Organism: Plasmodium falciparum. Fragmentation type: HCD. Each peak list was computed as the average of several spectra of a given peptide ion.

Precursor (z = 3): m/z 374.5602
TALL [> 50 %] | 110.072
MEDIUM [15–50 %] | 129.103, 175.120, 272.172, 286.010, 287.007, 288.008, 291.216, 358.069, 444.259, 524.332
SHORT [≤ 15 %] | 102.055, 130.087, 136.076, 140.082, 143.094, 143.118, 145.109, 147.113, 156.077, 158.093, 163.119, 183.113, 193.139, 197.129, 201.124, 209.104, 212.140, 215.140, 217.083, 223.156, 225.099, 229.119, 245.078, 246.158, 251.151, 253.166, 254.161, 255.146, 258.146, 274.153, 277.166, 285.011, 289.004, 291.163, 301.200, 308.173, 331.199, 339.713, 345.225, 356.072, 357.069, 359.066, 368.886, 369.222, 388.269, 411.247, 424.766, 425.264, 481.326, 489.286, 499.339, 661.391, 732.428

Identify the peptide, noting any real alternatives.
{"(+144.10)-EVAHLRPR": "99%"}

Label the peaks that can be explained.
{"102.055": "imm. E", "110.072": "imm. H", "145.109": "whole tag", "158.093": "y1-NH3", "175.120": "y1", "209.104": "internal-AH", "223.156": "internal-HL-CO", "246.158": "a1", "251.151": "internal-HL", "254.161": "y2-H2O", "255.146": "y2-NH3", "272.172": "y2", "274.153": "b1", "291.163": "b4++", "308.173": "internal-VAH", "331.199": "y5-NH3++", "339.713": "y5++", "345.225": "a2", "368.886": "precursor-NH3+++", "369.222": "precursor-NH3+++ isotope", "411.247": "y3-NH3", "424.766": "y7++", "444.259": "b3", "524.332": "y4-NH3", "661.391": "y5-NH3", "732.428": "y6-NH3"}

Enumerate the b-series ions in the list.
b1, b3 and b4.

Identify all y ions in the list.
y1, y2, y5 and y7.

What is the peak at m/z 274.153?
m/z 274.153 is b1: the first residue (E), charge 1+.